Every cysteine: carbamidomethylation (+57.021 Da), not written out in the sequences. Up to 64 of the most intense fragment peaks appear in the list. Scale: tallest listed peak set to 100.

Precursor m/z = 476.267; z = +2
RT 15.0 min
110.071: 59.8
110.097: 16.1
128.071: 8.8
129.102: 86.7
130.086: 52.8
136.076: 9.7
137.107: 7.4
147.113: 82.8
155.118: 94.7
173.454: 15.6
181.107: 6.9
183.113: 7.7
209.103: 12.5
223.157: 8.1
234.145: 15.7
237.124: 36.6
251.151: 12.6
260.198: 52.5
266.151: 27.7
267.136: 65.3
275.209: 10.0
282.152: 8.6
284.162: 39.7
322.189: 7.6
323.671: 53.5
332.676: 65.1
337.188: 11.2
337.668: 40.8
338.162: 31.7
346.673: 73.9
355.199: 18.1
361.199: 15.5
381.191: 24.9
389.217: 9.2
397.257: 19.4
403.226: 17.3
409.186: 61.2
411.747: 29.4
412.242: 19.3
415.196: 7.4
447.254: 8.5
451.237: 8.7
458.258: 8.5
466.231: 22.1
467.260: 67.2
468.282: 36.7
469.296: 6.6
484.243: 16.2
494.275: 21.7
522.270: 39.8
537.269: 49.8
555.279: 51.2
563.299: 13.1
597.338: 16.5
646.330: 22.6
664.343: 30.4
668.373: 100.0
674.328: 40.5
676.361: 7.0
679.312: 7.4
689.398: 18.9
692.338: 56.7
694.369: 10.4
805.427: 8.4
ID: (+26)-EKAEAHIK
Estimated probability: 90%
Runners-up: none close
Modifications: an acetaldehyde adduct on the N-terminus | Calculated mass: 950.5185 Da | Share of listed intensity explained: 64% | Bonds covered: 6 of 7 | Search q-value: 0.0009 | Order not shown by the fragments: E1-K2
Fragment matches: 110.071 Imm-H | 128.071 a_1 | 129.102 y_1-H2O | 130.086 y_1-NH3 | 147.113 y_1 | 209.103 internal-AH | 223.157 internal-HI-CO | 251.151 internal-HI | 260.198 y_2 | 266.151 b_2-H2O | 267.136 b_2-NH3 | 284.162 b_2 | 322.189 internal-AHI | 337.188 b_3-H2O | 337.668 b_6-H2O(2+) | 338.162 b_6-NH3(2+) | 346.673 b_6(2+) | 355.199 b_3 | 397.257 y_3 | 409.186 internal-AEAH | 466.231 b_4-H2O | 467.260 p-H2O(2+) | 484.243 b_4 | 537.269 b_5-H2O | 555.279 b_5 | 597.338 y_5 | 664.343 a_6 | 668.373 y_6 | 674.328 b_6-H2O | 692.338 b_6 | 805.427 b_7

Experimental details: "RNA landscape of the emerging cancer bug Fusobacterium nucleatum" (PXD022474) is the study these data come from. organism=Fusobacterium nucleatum subsp. nucleatum ATCC 23726. Experimental condition: strain: ATCC 23726. Digestion enzyme: trypsin. Instrument: Orbitrap Fusion, HCD.